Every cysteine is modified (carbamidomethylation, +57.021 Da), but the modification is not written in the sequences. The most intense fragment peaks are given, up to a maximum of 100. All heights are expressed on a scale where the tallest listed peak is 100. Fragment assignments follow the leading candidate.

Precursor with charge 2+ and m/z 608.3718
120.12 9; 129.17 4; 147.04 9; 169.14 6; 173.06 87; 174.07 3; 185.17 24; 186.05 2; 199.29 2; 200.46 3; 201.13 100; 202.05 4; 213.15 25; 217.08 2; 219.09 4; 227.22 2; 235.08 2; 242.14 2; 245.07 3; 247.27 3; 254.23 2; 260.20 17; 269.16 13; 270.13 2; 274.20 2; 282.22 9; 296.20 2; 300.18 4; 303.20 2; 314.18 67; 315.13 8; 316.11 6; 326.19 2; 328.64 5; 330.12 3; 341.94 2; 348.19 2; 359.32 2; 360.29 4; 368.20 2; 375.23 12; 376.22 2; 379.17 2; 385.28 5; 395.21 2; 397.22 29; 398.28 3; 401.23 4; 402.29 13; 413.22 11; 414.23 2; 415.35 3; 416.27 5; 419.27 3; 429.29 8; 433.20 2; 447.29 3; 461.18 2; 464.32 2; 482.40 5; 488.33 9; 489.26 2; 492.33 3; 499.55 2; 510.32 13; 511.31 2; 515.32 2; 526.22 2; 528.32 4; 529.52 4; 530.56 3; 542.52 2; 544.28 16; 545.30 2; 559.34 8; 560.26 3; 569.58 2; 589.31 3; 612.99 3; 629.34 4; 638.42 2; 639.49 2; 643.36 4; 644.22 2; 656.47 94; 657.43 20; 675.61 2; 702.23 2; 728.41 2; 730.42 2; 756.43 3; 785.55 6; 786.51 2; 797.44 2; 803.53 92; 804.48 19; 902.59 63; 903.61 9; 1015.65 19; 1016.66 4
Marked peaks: 147.04 is y1, 260.20 is y2, 375.23 is y3, 488.33 is y4, 559.34 is y5, 656.47 is y6, 803.53 is y7, 402.29 is y7^2+, 902.59 is y8, 1015.65 is y9, 201.13 is b2, 314.18 is b3, 413.22 is b4, 657.43 is b6, 728.41 is b7, 129.17 is y1-H2O, 638.42 is y6-H2O, 785.55 is y7-H2O, 296.20 is b3-H2O, 173.06 is a2, 385.28 is a4, 120.12 is immonium F, 376.22 is y3 isotope, 414.23 is b4 isotope, 489.26 is y4 isotope, 804.48 is y7 isotope, 903.61 is y8 isotope, 1016.66 is y9 isotope
Peptide: SLIVFPAIDLK [confident, 99%]
Modified residues: none
Formula: C59H98N12O15
Calculated mass: 1214.7275 Da
Mass error: +1.3 ppm
Cleavages seen: 9 of 10
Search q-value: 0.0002
Order taken from the database: S1-L2

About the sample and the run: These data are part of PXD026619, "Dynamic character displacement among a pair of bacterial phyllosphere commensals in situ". The study covers Rhizobium sp. Leaf68 and Sphingomonas sp. Leaf257. Enzymatic digestion was performed using trypsin. Which instrument and fragmentation? Orbitrap Fusion and HCD. Expect fragment mass errors of up to 0.5 m/z.